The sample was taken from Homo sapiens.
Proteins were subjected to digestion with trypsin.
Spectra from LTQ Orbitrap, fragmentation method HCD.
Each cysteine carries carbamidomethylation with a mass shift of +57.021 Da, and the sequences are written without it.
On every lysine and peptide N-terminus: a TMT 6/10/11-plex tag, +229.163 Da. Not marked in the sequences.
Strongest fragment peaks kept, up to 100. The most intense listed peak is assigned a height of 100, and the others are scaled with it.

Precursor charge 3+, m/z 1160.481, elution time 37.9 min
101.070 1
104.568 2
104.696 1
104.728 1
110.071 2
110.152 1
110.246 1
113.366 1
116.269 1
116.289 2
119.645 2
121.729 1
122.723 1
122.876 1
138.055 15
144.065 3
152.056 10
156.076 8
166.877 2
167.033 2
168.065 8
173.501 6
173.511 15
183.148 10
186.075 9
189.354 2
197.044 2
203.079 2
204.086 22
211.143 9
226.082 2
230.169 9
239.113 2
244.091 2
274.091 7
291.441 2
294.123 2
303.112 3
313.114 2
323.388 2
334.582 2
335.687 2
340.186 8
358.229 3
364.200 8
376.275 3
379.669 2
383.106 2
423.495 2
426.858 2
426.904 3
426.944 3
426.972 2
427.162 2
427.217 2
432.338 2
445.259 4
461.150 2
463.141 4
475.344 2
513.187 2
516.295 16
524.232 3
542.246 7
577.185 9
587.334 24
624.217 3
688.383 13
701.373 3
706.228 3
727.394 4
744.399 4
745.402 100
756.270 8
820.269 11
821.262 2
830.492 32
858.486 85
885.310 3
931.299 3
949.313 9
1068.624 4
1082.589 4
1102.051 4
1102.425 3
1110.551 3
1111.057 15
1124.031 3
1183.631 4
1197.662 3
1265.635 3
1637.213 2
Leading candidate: GASAATGIPLESDEDSNDNDNDIENENCM[Oxidation]H, probability 0.98
Chemical formula: C133[13C]4H212N39[15N]O62S2
Intensity explained: 64%
Bonds covered: 16 of 29
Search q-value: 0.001
Protein: Ubiquitin carboxyl-terminal hydrolase 15 (USP15, Q9Y4E8)
Protein's organism: Homo sapiens
Residues the ladder does not order: G1-A2, P9-L10, S12-I23
Fragment annotation: b7 745.40, b8 858.49, a8 830.49, b5 587.33, b4 516.30, b6 688.38, y6 820.27, internal IP-CO 183.15, y4 577.19, internal IP 211.14, tag ion 230.17, y7 949.31, internal PLE 340.19, y1 156.08, y6-CH4SO 756.27, internal PLESD 542.25, b3 445.26, y3 463.14, b7-H2O 727.39, b10 1068.62, y7-CH4SO 885.31, y5 706.23, y7-H2O 931.30, y2 303.11, b11 1197.66, b2 358.23, internal PLES 427.22, internal ESDE 461.15, y4-CH4SO 513.19, internal EN-H2O 226.08, y2-CH4SO 239.11, imm H 110.07, internal EN 244.09